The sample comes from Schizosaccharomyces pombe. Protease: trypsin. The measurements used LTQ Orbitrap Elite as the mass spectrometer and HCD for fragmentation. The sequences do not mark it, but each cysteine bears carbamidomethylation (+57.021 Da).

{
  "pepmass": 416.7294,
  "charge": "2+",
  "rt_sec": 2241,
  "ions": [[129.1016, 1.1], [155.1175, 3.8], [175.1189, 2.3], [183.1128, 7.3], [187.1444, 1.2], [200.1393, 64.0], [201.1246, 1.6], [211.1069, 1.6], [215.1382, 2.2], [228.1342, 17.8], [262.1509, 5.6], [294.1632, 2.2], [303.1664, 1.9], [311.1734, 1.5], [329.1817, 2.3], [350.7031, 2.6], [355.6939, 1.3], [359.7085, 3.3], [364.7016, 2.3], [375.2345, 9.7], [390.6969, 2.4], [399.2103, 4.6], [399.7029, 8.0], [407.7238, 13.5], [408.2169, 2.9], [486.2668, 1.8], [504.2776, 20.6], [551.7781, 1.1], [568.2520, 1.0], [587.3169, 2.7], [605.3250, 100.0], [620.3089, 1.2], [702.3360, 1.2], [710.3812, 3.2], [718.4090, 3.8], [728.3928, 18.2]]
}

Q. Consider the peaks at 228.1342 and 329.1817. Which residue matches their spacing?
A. The spacing of 101.0475 matches threonine (T), whose residue mass is 101.0477.

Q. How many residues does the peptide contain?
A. The peptide has 7 residues.

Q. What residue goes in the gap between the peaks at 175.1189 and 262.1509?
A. The gap amounts to 87.0320; the matching residue is serine (S) at residue mass 87.0320.

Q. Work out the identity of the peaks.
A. 175.1189: y1 | 262.1509: y2 | 375.2345: y3 | 504.2776: y4 | 605.3250: y5 | 303.1664: y5^2+ | 718.4090: y6 | 359.7085: y6^2+ | 228.1342: b2 | 329.1817: b3 | 486.2668: y4-18 | 587.3169: y5-18 | 294.1632: y5-18^2+ | 350.7031: y6-18^2+ | 211.1069: b2-17 | 311.1734: b3-18 | 200.1393: a2 | 407.7238: precursor-18^2+ | 408.2169: precursor-17^2+ | 183.1128: int(IS-18) | 187.1444: int(LT-28) | 201.1246: int(IS) | 215.1382: int(LT)

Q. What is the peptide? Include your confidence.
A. NLTEISR, near certain, 99%

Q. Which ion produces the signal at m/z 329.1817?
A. It is b3 at m/z 329.1817: the first 3 residues (NLT), charge 1+.

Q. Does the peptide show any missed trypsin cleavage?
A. No site was missed.

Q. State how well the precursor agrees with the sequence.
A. The calculated m/z equals 416.7298; accordingly, the error equals -0.9 ppm.

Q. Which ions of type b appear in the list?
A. b2 and b3.